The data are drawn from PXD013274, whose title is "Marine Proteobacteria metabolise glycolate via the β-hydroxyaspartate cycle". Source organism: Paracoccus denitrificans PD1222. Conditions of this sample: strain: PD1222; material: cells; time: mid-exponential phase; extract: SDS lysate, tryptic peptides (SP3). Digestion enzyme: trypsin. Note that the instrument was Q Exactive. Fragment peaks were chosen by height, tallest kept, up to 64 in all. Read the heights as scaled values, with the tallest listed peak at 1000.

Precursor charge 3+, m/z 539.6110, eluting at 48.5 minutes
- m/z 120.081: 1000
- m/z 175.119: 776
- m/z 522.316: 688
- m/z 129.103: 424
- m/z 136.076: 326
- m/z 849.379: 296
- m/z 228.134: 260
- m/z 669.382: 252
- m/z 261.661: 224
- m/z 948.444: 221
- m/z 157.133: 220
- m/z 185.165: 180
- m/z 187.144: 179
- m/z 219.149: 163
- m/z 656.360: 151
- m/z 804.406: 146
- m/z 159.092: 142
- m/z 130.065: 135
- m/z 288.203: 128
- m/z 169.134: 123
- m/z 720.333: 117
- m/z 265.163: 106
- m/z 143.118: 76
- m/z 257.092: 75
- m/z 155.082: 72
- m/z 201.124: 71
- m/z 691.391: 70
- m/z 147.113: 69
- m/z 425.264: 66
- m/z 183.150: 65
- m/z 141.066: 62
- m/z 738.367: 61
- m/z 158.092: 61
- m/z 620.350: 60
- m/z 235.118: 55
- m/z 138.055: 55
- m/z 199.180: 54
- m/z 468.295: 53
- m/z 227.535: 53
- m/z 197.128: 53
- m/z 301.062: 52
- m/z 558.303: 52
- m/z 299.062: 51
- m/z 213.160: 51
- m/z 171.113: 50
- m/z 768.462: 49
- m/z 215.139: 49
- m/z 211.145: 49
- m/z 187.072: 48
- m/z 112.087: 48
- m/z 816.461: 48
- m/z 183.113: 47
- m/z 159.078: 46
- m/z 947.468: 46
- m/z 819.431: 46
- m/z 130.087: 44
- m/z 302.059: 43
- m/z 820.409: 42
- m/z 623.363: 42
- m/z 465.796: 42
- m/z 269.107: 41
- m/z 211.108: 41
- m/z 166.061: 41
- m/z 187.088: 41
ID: KAGQGYDEVFPHLR 99%
Calculated monoisotopic mass: 1615.8107 Da
Matched intensity: 51%
Backbone bonds with an ion: 7 of 13
Protein match: N-acetyl-gamma-glutamyl-phosphate reductase (argC, A1B2K9)
Position in protein: 38-51
Species: Paracoccus denitrificans
Measured neutral mass: 1615.811 Da
Residues the ladder does not order: K1-D7
What each peak is: 112.087 (imm. R-NH3), 120.081 (imm. F), 136.076 (imm. Y), 158.092 (y1-NH3), 175.119 (y1), 183.113 (b2-NH3), 235.118 (internal PH), 261.661 (y4²⁺), 288.203 (y2), 425.264 (y3), 522.316 (y4), 669.382 (y5), 720.333 (b7), 849.379 (b8), 948.444 (b9)